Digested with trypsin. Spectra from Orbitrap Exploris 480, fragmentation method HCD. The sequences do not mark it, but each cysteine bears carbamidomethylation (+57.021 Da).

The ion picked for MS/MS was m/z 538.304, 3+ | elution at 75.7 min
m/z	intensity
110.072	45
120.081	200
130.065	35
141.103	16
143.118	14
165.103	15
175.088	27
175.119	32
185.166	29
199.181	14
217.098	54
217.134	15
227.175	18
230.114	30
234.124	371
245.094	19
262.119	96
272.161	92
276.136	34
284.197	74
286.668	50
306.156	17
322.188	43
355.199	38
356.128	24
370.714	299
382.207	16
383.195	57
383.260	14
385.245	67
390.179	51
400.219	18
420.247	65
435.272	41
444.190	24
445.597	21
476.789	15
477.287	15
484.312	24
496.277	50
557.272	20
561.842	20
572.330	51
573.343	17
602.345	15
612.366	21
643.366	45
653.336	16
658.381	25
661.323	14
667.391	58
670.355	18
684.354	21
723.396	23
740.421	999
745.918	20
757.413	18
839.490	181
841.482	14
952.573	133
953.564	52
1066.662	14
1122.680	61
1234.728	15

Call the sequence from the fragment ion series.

The precursor m/z of 538.304 at charge 3+ translates to a neutral mass of 1611.890 Da.

y series | from C-terminus | start H2O + H+ (19.018):
y1 175.119: +156.101 = R
y2 322.188: +147.069 = F
y3 435.272: +113.084 = L/I
y4 572.330: +137.058 = H
y5 643.366: +71.036 = A
y6 740.421: +97.055 = P
y7 839.490: +99.069 = V
y8 952.573: +113.083 = L/I
y10 1122.680: +170.107 = possibly A + V, or G + L/I
Last y ion to whole peptide (MH+): 490.22 = an open gap

From the N-terminus, the b series, with one proton (1.007) as its origin:
b2 262.119: +261.112 = possibly F + N
b3 390.179: +128.060 = Q
b ion 661.323: +271.144 = possibly D + R

Between the cleavages of b 390.179 and y 1122.680, by the precursor mass: 101.05 = T

These singly charged ions give only part of the sequence: <261.112>QT<170.107>LVPAHLFR. Leu and Ile weigh the same, so both are written L.

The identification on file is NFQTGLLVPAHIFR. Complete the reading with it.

Gap 261.112 -> NF (261.111)
Gap 170.107 -> GL (170.106)
The peptide's calculated mass is 1611.889 Da.

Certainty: 99%
Fragment matches: 740.421 = y6 | 234.124 = a2 | 370.714 = y6^2+ | 120.081 = imm F | 839.490 = y7 | 952.573 = y8 | 262.119 = b2 | 272.161 = internal TGL | 284.197 = internal GLL | 385.245 = internal TGLL | 420.247 = y7^2+ | 1122.680 = y10 | 667.391 = y12-H2O^2+ | 390.179 = b3 | 572.330 = y4 | 286.668 = y4^2+ | 110.072 = imm H | 643.366 = y5 | 322.188 = y2 | 435.272 = y3 | 276.136 = internal FQ | 175.119 = y1 | 230.114 = internal QT | 723.396 = y6-NH3 | 612.366 = y11^2+ | 561.842 = y10^2+ | 245.094 = b2-NH3 | 400.219 = internal QTGL | 227.175 = internal LL | 306.156 = internal PAH | 477.287 = y8^2+ isotope | 476.789 = y8^2+ | 199.181 = internal LL-CO | 661.323 = b6